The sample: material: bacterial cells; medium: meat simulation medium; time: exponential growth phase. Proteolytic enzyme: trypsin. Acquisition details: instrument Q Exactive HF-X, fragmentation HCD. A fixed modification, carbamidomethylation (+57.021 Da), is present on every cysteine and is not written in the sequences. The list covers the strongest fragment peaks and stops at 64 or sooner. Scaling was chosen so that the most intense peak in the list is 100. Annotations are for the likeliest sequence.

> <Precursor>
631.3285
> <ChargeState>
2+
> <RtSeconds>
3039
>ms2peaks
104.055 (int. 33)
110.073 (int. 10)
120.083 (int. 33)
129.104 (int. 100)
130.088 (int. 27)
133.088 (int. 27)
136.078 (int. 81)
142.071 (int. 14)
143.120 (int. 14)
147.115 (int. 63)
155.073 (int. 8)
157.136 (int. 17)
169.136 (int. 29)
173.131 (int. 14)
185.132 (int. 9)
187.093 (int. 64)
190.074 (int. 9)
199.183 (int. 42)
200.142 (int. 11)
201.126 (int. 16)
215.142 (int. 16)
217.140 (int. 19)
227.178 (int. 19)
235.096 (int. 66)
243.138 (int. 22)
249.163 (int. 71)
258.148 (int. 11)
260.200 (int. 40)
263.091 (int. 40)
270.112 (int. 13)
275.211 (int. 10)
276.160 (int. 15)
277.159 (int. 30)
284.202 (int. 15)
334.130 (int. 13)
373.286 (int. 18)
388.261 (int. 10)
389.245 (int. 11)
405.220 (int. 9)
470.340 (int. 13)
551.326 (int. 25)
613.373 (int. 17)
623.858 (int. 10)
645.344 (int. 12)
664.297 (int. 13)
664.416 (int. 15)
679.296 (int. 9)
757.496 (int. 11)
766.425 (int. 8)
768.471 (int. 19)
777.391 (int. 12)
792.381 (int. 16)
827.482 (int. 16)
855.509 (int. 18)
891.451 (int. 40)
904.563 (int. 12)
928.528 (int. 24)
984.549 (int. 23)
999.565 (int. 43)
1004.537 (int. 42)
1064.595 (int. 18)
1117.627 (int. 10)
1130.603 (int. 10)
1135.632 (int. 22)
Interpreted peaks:
147.115  y1
260.200  y2
388.261  y3
551.326  y4
664.416  y5
827.482  y6
928.528  y7
999.565  y8
1130.603  y9
263.091  b2
334.130  b3
129.104  y1-H2O
130.088  y1-NH3
235.096  a2
405.220  internal IYQ
104.055  immonium M
136.078  immonium Y
Best hit: MMATYIYQLK (confident, 99%)
Theoretical neutral mass: 1260.6247 Da
Error: +14.1 ppm
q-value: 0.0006
Source protein: Patatin-like phospholipase family protein (RAK27_17120, A0AAW9KE15)
Location: 443-452
Species: Carnobacterium maltaromaticum
Specificity: one end was not made by the enzyme